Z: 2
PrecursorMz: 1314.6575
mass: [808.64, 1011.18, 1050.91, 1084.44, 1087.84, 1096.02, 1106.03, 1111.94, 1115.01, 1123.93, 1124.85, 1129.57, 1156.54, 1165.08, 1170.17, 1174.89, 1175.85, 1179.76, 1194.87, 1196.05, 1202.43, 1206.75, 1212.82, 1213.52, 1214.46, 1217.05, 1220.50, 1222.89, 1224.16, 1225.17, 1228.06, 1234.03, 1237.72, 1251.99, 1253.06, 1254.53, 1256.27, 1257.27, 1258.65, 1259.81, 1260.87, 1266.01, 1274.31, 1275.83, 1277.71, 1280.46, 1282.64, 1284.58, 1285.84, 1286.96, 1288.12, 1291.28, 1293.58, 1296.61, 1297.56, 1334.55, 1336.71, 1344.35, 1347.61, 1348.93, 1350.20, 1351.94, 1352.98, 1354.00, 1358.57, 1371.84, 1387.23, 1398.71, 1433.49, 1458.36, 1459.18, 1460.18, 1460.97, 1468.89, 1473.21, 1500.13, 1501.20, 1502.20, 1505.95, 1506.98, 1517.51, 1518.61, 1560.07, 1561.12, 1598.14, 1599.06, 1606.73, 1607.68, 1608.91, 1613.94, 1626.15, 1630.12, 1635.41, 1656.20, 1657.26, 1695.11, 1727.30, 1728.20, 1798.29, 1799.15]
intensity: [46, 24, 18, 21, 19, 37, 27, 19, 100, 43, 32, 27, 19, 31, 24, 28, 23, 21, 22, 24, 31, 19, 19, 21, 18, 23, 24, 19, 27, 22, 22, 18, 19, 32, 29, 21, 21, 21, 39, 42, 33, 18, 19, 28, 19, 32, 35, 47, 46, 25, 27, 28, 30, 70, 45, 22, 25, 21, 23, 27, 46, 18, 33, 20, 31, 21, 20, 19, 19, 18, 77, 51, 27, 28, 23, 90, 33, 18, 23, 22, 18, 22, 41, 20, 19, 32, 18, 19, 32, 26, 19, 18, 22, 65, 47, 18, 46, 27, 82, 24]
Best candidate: ANNTPYGLAAGVFTQSLDTANFLSR
Estimated confidence: 90%
Precursor error: +0.9 ppm | Precursor neutral mass: 2627.300 Da
Peaks accounted for: 808.64 y7, 1111.94 b12-H2O, 1115.01 y21(2+), 1123.93 y10, 1124.85 y10+i, 1251.99 y11, 1253.06 y11+i, 1352.98 y12, 1354.00 y12+i, 1500.13 y13, 1501.20 y13+i, 1505.95 b15, 1506.98 b15+i, 1599.06 y14, 1656.20 y15, 1657.26 y15+i, 1727.30 y16, 1728.20 y16+i, 1798.29 y17, 1799.15 y17+i

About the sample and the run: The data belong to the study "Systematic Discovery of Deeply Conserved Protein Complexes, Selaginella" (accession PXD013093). organism=Selaginella moellendorffii. Conditions of this sample: run type: fraction series; material: green tissue; extract: native protein extract, size exclusion chromatography; fraction: SEC fraction 20. Cleaved with trypsin. The experiment used Orbitrap Fusion Lumos as its mass spectrometer. Fragments were measured at unit resolution, so match them within 0.5 m/z.